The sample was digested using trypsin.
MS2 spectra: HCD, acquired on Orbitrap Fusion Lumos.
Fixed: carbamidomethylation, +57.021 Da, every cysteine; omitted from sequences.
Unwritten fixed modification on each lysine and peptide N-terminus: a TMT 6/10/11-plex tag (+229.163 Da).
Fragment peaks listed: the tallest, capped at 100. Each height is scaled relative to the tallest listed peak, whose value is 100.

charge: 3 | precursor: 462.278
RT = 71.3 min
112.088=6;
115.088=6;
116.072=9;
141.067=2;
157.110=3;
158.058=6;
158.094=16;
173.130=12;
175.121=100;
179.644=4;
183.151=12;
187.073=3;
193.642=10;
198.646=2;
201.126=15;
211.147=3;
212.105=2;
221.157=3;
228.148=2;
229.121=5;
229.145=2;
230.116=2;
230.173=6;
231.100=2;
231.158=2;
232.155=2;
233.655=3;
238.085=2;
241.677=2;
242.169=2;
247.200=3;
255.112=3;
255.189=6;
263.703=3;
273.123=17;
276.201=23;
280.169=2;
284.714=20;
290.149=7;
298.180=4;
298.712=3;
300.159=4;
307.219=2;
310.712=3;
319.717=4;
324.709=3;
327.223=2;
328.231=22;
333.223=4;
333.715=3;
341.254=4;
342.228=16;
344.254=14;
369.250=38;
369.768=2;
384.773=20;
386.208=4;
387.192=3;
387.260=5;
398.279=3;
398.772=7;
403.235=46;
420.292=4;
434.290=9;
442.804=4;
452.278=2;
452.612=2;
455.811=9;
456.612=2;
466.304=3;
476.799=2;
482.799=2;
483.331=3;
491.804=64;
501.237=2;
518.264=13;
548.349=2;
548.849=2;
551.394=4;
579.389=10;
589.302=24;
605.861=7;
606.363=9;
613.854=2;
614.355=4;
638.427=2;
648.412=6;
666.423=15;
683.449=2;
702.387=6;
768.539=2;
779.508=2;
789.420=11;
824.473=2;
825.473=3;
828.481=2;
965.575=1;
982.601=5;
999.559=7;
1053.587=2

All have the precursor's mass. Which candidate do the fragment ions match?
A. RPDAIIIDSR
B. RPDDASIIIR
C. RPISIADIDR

Option C: RPISIADIDR. Number of matched b and y ions: 6 for A, 6 for B and 20 for C.

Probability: 99%
Identified fragments: y1 = 175.12, b7²⁺ = 491.80, y3 = 403.24, y5 = 589.30, y2-NH3 = 273.12, b4²⁺ = 342.23, y1-NH3 = 158.09, int(IS) = 201.13, b4-NH3 = 666.42, y4 = 518.26, int(IS-CO) = 173.13, int(PI-CO) = 183.15, y7 = 789.42, b3-NH3 = 579.39, b1²⁺ = 193.64, b6²⁺ = 434.29, b9²⁺ isotope = 606.36, y2 = 290.15, b9²⁺ = 605.86, b5²⁺ = 398.77, y9 = 999.56, y6 = 702.39, cleaved tag = 230.17, immonium R-NH3 = 112.09, b7 = 982.60, int(DI) = 229.12, b4-H2O²⁺ = 333.22, int(PIS) = 298.18, int(IAD) = 300.16, y3-NH3 = 386.21, b2-NH3²⁺ = 233.66, b2 = 483.33, b4-NH3²⁺ = 333.72, b2-NH3 = 466.30, int(SIAD) = 387.19, y1-H2O = 157.11, b3²⁺ = 298.71, int(AD) = 187.07, int(PI) = 211.15, b2²⁺ = 242.17, int(PIS-H2O) = 280.17, b4 = 683.45, y4-NH3 = 501.24, b5-NH3 = 779.51, b8²⁺ isotope = 548.85, b8²⁺ = 548.35, b7-H2O²⁺ = 482.80, b7-NH3 = 965.58